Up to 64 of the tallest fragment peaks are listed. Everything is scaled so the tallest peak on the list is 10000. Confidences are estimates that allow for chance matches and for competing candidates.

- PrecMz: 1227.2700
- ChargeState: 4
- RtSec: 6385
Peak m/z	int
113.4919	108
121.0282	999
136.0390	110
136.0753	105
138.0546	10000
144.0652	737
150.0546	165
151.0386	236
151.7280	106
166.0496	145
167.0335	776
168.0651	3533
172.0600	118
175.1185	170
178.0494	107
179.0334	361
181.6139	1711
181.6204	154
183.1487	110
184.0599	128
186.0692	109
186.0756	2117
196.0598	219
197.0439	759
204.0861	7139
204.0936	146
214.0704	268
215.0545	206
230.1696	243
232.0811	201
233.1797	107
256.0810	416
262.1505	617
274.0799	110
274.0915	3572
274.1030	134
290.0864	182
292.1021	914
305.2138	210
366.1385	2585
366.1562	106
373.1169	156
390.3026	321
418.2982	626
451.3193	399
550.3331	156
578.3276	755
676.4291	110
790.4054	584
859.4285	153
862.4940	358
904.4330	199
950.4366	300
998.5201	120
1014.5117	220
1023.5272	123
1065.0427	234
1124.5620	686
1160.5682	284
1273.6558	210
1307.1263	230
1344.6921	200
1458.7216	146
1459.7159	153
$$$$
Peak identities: 175.1185 (y1), 262.1505 (y2), 418.2982 (b1), 578.3276 (b2), 790.4054 (b4), 950.4366 (b5), 1160.5682 (b7), 1273.6558 (b8), 1344.6921 (b9), 390.3026 (a1), 550.3331 (a2), 138.0546 (HexNAc fragment), 144.0652 (HexNAc fragment), 168.0651 (HexNAc-2H2O), 186.0756 (HexNAc-H2O), 204.0861 (HexNAc), 274.0915 (NeuAc-H2O), 292.1021 (NeuAc), 366.1385 (HexHexNAc), 1124.5620 (Y1²⁺), 1307.1263 (Y3²⁺), 373.1169 (int. C[Carbamidomethyl]PD), 305.2138 (whole tag)
Top hit: [TMTpro]-LC[Carbamidomethyl]PDC[Carbamidomethyl]PLLAPLN[Glycan:HexNAc5Hex6NeuAc3]DSR, 0.90
Modifications: a TMTpro tag on the N-terminus, carbamidomethylation on C2, carbamidomethylation on C5 and an N-glycan of composition HexNAc5Hex6NeuAc3 on N12; Formula: C190[13C]7H322N30[15N]2O106S2; Precursor mass error: +2.1 ppm; Share of listed intensity explained: 77%; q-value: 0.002

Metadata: The material is from Homo sapiens. The sample: strain: RPE1; material: cells; tmt mix: wild type and Cdh1 mutant, barasertib and untreated. The enzyme used for digestion was trypsin. MS instrument: Orbitrap Eclipse | fragmentation: HCD.